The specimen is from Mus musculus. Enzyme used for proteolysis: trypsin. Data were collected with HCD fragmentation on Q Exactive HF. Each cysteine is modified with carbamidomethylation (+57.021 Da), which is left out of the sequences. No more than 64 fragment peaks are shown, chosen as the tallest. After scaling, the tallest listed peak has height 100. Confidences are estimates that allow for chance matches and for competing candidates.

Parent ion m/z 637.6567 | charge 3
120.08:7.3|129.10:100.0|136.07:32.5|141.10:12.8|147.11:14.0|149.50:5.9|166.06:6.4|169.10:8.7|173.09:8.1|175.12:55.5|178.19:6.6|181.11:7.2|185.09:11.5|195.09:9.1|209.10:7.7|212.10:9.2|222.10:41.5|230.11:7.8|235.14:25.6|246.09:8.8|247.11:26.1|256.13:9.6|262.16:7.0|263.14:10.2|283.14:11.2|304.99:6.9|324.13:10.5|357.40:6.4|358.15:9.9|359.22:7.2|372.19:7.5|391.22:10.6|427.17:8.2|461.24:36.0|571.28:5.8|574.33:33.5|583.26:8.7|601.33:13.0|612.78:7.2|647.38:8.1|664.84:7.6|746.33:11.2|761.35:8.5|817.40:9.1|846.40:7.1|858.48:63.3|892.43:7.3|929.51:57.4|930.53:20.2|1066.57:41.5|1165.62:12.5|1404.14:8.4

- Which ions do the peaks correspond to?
  * 136.07 = Y immonium
* 175.12 = y1
* 181.11 = HA-CO internal
* 195.09 = GH internal
* 209.10 = HA internal
* 212.10 = TQ-H2O internal
* 230.11 = TQ internal
* 235.14 = YV-CO internal
* 263.14 = YV internal
* 324.13 = EGH internal
* 358.15 = GHY internal
* 461.24 = y4
* 574.33 = y5
* 583.26 = b5
* 612.78 = b11²⁺
* 664.84 = y12²⁺
* 746.33 = b6
* 817.40 = y15-H2O²⁺
* 858.48 = y8
* 929.51 = y9
* 1066.57 = y10
* 1165.62 = y11

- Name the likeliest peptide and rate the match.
  1. KMEGHYVHAGNILGTQR (confident)